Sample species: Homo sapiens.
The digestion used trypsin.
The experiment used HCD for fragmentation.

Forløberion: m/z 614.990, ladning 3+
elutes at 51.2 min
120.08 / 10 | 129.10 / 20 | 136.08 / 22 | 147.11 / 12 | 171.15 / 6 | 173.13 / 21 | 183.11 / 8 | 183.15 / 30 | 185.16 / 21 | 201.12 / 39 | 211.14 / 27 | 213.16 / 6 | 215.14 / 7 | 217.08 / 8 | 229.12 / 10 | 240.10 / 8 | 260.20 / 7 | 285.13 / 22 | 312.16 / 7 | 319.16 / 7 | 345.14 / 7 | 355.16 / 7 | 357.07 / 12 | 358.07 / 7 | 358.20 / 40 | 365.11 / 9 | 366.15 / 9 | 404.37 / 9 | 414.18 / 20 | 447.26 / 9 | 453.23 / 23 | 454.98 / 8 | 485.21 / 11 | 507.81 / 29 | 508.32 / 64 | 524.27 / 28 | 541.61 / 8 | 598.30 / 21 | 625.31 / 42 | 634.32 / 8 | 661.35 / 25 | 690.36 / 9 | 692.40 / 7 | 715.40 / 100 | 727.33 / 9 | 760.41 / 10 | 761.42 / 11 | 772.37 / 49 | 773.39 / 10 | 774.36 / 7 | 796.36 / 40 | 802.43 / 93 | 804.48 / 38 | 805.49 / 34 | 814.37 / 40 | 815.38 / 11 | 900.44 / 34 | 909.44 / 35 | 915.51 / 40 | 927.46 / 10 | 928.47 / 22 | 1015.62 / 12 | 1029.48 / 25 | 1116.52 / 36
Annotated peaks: {"F immonium": 120.08, "y1-H2O": 129.10, "y1": 147.11, "y2": 260.20, "b2": 285.13, "internal-PQE": 355.16, "y6²⁺": 358.20, "b3": 414.18, "b4": 485.21, "b5": 598.30, "y6": 715.40, "b6": 727.33, "b7-H2O": 796.36, "y7": 802.43, "b7": 814.37, "b8-H2O": 909.44, "y8": 915.51, "b8": 927.46}
Potential peptides:
#1 FHEALESILSPQETLK picked at isotope +1 (0.90)
PTMs: none
Formula: C83H132N20O27
Explained intensity: 39%
Source protein: Mitochondrial genome maintenance exonuclease 1 (MGME1, Q9BQP7)
Protein's organism: Homo sapiens
Stretches of unproven order: F1-H2, P11-T14